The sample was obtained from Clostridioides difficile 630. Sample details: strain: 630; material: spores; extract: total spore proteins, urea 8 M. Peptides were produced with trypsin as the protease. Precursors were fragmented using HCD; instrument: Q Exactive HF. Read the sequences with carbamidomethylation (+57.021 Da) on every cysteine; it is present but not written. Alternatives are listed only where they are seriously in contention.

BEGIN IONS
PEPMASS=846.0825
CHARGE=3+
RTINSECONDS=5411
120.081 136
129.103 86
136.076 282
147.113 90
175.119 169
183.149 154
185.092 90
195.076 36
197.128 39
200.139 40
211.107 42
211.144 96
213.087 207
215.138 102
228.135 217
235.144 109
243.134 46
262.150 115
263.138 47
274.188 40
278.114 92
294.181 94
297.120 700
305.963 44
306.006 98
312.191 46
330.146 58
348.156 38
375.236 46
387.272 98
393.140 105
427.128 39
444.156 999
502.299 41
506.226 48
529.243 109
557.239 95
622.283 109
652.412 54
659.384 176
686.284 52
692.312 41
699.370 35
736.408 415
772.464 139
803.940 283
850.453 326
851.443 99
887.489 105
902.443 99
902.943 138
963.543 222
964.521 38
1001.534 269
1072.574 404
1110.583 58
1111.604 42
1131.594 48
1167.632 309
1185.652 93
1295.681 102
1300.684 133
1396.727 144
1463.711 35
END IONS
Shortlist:
1. QGQMLEAGDPLTQGFINPHDIVR | 0.90
Mods: none
Explained intensity: 35%
Bonds covered: 11 of 22
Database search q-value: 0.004
Species: Clostridioides difficile
Precursor neutral mass: 2535.226 Da
Order not shown by the fragments: Q1-D9, P10-L11, G14-F15, P18-H19
Ions assigned: {"297.120": "b3-NH3", "736.408": "y6", "850.453": "y7", "1167.632": "y10", "803.940": "y14²⁺", "963.543": "y8", "175.119": "y1", "1396.727": "y12", "120.081": "immonium F", "1295.681": "y11", "387.272": "y3", "294.181": "internal PLT-H2O", "312.191": "internal PLT", "502.299": "y4", "274.188": "y2"}